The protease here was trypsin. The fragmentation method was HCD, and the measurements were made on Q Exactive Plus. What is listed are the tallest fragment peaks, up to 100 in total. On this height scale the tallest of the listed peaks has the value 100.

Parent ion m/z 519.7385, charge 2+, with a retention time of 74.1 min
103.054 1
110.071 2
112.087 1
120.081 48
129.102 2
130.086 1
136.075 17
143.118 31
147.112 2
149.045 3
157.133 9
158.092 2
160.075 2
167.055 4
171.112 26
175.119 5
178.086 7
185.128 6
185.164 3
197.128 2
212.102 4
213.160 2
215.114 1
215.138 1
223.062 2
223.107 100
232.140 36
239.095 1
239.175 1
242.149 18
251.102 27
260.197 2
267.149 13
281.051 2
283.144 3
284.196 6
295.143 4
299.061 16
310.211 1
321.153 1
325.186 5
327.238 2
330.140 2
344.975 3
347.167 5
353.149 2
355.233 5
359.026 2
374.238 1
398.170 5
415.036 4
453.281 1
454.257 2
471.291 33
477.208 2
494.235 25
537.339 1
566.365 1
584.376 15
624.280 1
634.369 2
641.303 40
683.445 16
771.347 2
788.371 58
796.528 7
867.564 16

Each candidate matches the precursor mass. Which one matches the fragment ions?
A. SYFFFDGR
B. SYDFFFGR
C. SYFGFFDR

Candidate A.

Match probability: 0.99
Assigned peaks: y1 at 175.12, y2 at 232.14, y3 at 347.17, y4 at 494.24, y5 at 641.30, y5++ at 321.15, y6 at 788.37, b2 at 251.10, b3 at 398.17, y1-NH3 at 158.09, y2-NH3 at 215.11, y3-NH3 at 330.14, y4-NH3 at 477.21, y5-NH3 at 624.28, y6-NH3 at 771.35, a2 at 223.11, FF-CO internal at 267.15, FF internal at 295.14, immonium R-NH3 at 112.09, immonium F at 120.08, immonium Y at 136.08